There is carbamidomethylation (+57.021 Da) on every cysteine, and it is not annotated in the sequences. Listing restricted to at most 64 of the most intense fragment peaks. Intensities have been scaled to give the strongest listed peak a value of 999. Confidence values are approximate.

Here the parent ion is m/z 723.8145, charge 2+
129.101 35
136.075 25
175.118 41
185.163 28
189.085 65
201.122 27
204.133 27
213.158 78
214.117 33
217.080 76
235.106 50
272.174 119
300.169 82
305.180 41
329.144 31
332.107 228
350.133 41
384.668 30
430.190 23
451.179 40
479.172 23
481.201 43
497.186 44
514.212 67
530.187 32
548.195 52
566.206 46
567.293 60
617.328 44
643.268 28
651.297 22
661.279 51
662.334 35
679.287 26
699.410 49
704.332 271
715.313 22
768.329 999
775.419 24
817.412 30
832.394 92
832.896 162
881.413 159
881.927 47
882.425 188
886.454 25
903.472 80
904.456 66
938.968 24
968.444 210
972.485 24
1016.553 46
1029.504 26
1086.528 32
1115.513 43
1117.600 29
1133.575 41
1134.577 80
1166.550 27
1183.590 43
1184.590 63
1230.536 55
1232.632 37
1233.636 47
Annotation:
- y1, 175.12
- y6, 768.33
- y6^2, 384.67
- y7, 881.41
- y8, 968.44
- y9, 1115.51
- y10, 1230.54
- b2, 217.08
- b3, 332.11
- b4, 479.17
- b5, 566.21
- b6, 679.29
- y6-CH4SO, 704.33
- y7-CH4SO, 817.41
- b5-H2O, 548.20
- b6-H2O, 661.28
- a2, 189.09
- a4, 451.18
- a6, 651.30
- internal SL, 201.12
- internal FS, 235.11
- internal DFS, 350.13
- immonium Y, 136.08
Match: SEDFSLPAYM(+15.99)DR
Match probability: 99%
Not ruled out: n/a
Molecular formula: C62H91N15O23S
Bond coverage: 6 of 11
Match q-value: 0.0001
Protein: Cytochrome c oxidase subunit 4 isoform 1, mitochondrial (COX4I1, P13073)
Residues: 30-41
Protein's organism: Homo sapiens
Precursor neutral mass: 1445.614 Da
Order not shown by the fragments: S1-E2, P7-D11
Likely also present: VNDTIQIDLETGK/2 at m/z 723.38, with y2 204.13, b2 214.12, y3 305.18, b3 329.14, b4 430.19, y6 662.33, y7 775.42, y8 903.47, y9 1016.55, y10 1117.60, y11 1232.63

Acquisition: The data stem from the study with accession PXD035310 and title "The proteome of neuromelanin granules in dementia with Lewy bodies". organism=Homo sapiens. For digestion, trypsin was used. Acquisition: HCD on Orbitrap Fusion Lumos.